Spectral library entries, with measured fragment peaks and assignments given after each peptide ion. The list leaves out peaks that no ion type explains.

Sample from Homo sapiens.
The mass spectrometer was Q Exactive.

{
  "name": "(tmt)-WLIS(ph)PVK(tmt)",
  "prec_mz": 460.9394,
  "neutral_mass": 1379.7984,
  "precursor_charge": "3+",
  "mz": [376.275,529.333,475.344,416.249,230.170,501.338,388.254,711.439,572.397,642.417,359.249,641.416,457.333],
  "height": [100.0,51.5,50.6,41.0,35.2,8.0,7.1,5.0,3.3,3.1,3.0,1.7,1.1],
  "label": ["y1+","b2+","y2+","b1+","cleaved tag","a2+","a1+","b4-H3PO4+","y3+","b3+","y1-NH3+","y4-H3PO4+","y2-H2O+"]
}
Match probability: 99%

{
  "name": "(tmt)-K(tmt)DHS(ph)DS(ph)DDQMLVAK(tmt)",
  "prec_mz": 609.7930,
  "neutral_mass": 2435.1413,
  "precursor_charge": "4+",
  "mz": [447.313,376.276,546.382,230.171,104.053,110.072,101.071,659.464,702.456,351.731,143.118,171.113,587.429,420.261,774.841],
  "height": [100.0,62.4,53.0,45.0,25.3,13.2,9.2,9.1,9.0,5.3,4.3,4.0,2.0,1.5,1.3],
  "label": ["y2+","y1+","y3+","cleaved tag","immonium M","immonium H","immonium Q","y4+","b2+","b2++","int. VA-CO","int. VA","b1+","b3++","b9-H3PO4++"]
}
Match probability: 99%

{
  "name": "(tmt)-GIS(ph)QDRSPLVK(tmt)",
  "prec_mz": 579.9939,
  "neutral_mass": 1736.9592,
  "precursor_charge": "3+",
  "mz": [230.170,376.275,475.343,685.481,712.383,547.335,772.514,588.427,287.191,469.296,400.276,112.087,372.281,464.811,434.746,597.357,101.071],
  "height": [100.0,80.9,41.2,38.8,25.8,23.5,18.8,18.5,15.9,15.8,15.8,11.7,10.7,10.5,9.4,7.5,4.3],
  "label": ["cleaved tag","y1+","y2+","y4+","b5-H3PO4+","p-H3PO4+++","y5+","y3+","b1+","b3-H3PO4+","b2+","immonium R-NH3","a2+","y6++","b6-H3PO4++","b4-H3PO4+","immonium Q"]
}
Match probability: 99%